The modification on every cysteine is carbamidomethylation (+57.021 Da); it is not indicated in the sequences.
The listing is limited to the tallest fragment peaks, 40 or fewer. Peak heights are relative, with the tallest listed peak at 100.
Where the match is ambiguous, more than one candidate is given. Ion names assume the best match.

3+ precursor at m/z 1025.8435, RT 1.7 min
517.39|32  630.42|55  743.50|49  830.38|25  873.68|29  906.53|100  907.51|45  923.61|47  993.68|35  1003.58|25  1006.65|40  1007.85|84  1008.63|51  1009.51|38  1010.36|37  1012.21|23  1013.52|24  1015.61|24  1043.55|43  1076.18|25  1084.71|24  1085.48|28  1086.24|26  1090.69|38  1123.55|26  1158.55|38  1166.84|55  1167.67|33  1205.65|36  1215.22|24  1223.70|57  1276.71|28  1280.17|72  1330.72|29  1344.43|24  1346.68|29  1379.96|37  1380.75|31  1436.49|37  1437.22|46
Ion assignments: 517.39 is y(5), 630.42 is y(6), 743.50 is y(7), 830.38 is b(8), 873.68 is y(16)++, 906.53 is y(8), 907.51 is y(8) M+1, 993.68 is b(19)++, 1015.61 is a(10), 1043.55 is b(10), 1085.48 is b(21)++, 1090.69 is y(10), 1123.55 is y(21)++, 1158.55 is b(11), 1205.65 is y(11), 1223.70 is b(23)++, 1276.71 is y(12), 1280.17 is b(24)++, 1330.72 is b(13), 1344.43 is b(25)++
Peptide matches: {"LSPVGTFQNVDN(+0.98)GPNEEADALYLIEALGK": 0.75, "LSPVGTFQNVDNGPN(+0.98)EEADALYLIEALGK": 0.05}
The site of the modification is ambiguous.

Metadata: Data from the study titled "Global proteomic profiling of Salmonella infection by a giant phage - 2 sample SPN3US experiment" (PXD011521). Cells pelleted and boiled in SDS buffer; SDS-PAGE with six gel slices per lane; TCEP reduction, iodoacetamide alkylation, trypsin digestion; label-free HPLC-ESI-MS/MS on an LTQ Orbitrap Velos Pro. enzyme=trypsin. The instrument used was LTQ Orbitrap Velos. MS2 resolution: low (0.5 m/z tolerance).